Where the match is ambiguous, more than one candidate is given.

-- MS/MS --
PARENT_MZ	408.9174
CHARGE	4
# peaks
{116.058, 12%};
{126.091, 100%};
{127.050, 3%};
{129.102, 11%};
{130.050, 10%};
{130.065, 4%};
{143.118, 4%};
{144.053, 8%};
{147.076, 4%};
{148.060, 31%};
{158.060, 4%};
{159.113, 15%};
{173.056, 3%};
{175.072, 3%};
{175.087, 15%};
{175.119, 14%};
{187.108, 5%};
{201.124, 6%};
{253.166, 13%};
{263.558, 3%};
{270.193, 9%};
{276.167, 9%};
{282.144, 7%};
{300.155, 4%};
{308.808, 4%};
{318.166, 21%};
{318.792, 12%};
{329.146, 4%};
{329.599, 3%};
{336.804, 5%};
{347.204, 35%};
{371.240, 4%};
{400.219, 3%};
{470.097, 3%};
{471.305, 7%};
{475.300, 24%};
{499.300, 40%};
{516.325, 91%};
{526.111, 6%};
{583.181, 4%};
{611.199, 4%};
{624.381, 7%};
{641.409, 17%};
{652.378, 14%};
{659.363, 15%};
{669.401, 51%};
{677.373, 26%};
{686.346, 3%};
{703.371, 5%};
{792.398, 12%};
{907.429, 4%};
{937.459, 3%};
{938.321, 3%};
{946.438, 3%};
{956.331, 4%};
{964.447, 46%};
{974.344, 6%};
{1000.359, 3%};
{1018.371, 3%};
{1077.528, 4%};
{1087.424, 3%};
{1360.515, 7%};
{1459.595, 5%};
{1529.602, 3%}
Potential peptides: {"GDGGGDGGGGGPSRGGSTGGGG": 0.60}
Ions assigned:
mz,ion
946.438,y12
173.056,b2

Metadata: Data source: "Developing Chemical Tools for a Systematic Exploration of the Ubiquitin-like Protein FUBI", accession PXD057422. Derived from Homo sapiens. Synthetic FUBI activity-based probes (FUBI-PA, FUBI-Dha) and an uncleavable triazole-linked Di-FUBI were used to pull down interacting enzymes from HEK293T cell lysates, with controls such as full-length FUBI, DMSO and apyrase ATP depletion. Sample conditions: strain: HEK293T; material: cell lysate pulldown; extract: neutravidin affinity pulldown. The protease used was trypsin. Spectrometer: Orbitrap Exploris 480. Charge deconvolution was applied to those fragments whose charge was readable.